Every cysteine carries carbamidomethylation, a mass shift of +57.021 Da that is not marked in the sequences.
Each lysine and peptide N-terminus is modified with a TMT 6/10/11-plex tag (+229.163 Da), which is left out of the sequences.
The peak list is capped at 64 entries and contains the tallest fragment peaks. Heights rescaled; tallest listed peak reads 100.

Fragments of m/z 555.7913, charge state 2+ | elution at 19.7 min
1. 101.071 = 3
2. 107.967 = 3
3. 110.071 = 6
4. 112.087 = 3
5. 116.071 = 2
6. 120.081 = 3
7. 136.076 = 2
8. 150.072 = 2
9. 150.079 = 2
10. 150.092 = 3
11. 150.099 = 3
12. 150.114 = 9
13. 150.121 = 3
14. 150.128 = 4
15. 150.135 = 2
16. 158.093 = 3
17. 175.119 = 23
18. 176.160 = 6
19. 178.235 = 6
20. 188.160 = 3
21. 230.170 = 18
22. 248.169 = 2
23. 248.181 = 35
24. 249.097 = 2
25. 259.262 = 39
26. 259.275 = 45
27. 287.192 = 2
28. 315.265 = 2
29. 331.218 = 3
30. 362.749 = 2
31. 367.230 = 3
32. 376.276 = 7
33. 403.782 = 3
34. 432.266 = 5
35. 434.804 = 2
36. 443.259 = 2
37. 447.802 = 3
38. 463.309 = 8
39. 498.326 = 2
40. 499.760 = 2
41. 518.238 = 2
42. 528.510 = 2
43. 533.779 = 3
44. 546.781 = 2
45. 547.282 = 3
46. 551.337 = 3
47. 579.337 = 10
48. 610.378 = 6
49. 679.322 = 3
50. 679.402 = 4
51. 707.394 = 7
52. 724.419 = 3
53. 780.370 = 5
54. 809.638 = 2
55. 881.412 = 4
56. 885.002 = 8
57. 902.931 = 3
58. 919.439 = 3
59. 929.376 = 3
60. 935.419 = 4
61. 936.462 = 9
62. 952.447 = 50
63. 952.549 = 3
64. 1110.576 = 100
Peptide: TTFQNDR - probable
Molecular formula: C44[13C]4H76N13[15N]O16
Matched intensity: 40%
Backbone bonds with an ion: 5 of 6
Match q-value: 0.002
Source protein: Protein EcsB (ecsB, P55340)
Location: 158-164
Protein's organism: Bacillus subtilis
Observed mass: 1109.568 Da
Matched peaks:
  1110.58 parent
  175.12 y1
  230.17 intact tag
  579.34 b3
  936.46 b6
  707.39 b4
  780.37 y6
  432.27 b2
  679.40 a4
  679.32 y5
  547.28 parent-17^2+
  331.22 b1
  158.09 y1-17
  101.07 imm. Q
  919.44 b6-17
  120.08 imm. F
  551.34 a3
  112.09 imm. R-17
  546.78 parent-18^2+

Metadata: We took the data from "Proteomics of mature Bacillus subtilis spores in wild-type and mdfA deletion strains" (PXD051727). Material from Bacillus subtilis PY79 was analysed. Recorded for this sample: strain: PY79; material: mature spores; extract: high pH reversed-phase peptide fraction; fraction: 7. The enzyme used for digestion was trypsin. Instrument for these spectra: Orbitrap Fusion.